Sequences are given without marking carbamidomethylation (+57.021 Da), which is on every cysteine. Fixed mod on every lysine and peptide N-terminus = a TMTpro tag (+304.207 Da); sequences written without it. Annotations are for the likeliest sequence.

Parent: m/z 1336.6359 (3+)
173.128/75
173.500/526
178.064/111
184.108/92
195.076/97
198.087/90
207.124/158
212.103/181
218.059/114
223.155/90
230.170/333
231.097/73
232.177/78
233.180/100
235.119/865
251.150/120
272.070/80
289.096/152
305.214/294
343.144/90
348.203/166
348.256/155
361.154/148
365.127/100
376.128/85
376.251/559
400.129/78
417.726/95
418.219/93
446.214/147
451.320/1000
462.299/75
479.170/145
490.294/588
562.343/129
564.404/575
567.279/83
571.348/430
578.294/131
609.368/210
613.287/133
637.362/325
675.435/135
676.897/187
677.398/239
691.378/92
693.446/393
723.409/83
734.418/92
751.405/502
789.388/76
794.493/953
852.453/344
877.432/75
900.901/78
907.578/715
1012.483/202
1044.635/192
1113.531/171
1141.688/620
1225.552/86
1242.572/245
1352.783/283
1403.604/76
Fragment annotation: [(184.108, "int. NP-CO"), (207.124, "int. PH-CO"), (212.103, "int. NP"), (218.059, "int. CG"), (223.155, "int. HL-CO"), (231.097, "int. TE"), (235.119, "int. PH"), (251.150, "int. HL"), (289.096, "int. CQ"), (305.214, "intact tag"), (343.144, "int. TVC-H2O"), (348.203, "int. PHL"), (348.256, "a1"), (361.154, "int. TVC"), (365.127, "int. CGF"), (376.128, "int. NTC"), (376.251, "b1"), (446.214, "int. PNPH"), (451.320, "y1"), (462.299, "a2"), (479.170, "int. CGFN"), (490.294, "b2"), (562.343, "y7-H2O++"), (564.404, "y2"), (571.348, "y7++"), (578.294, "int. PHLTE"), (609.368, "a3"), (637.362, "b3"), (675.435, "y3-H2O"), (676.897, "y9++"), (677.398, "y9++ iso1"), (691.378, "int. PHLTEI"), (693.446, "y3"), (723.409, "a4"), (751.405, "b4"), (794.493, "y4"), (852.453, "b5"), (907.578, "y5"), (1012.483, "b6"), (1044.635, "y6"), (1113.531, "b7"), (1141.688, "y7"), (1225.552, "b8-NH3"), (1242.572, "b8"), (1352.783, "y9")]
Putative peptide: ANFNTCTECQSTVCSLCGFNPNPHLTEIK
How sure: 0.99
Calculated monoisotopic mass: 4006.8931 Da | Matched intensity: 84% | Protein: Protein piccolo (Pclo, Q9JKS6) | Position in protein: 539-567 | Protein's organism: Rattus norvegicus

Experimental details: The sample was prepared from Rattus norvegicus. Sample conditions: material: whole brain. Peptides were produced with trypsin as the protease. Mass spectrometer Orbitrap Fusion, fragmentation HCD.